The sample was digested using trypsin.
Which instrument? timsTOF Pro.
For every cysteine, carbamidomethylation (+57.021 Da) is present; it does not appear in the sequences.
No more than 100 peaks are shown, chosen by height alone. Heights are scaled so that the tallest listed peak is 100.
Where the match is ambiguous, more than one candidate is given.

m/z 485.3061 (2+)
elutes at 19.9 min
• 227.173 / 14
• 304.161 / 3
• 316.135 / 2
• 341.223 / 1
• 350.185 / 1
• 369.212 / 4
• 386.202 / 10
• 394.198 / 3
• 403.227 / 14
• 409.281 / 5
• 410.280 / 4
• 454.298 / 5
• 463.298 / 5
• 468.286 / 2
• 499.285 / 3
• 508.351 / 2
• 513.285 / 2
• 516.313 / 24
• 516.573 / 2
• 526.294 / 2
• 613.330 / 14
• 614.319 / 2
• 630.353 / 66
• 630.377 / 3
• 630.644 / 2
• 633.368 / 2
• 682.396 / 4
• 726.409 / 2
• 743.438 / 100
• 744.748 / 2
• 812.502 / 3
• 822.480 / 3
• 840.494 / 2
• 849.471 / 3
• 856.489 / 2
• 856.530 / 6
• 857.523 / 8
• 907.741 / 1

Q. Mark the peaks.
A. 304.161 (y2 +ER), 403.227 (y3 +V), 516.313 (y4 +L), 630.353 (y5 +N), 743.438 (y6 +L), 856.530 (y7 +L), 227.173 (b2 +LL), 454.298 (b4 +LN), 386.202 (y3-17), 499.285 (y4-17), 613.330 (y5-17), 726.409 (y6-17)

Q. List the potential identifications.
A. LLLNLVER, probability 0.99

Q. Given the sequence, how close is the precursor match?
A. With a calculated m/z of 485.3082, the error comes to -4.3 ppm.

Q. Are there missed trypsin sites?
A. Count: 0.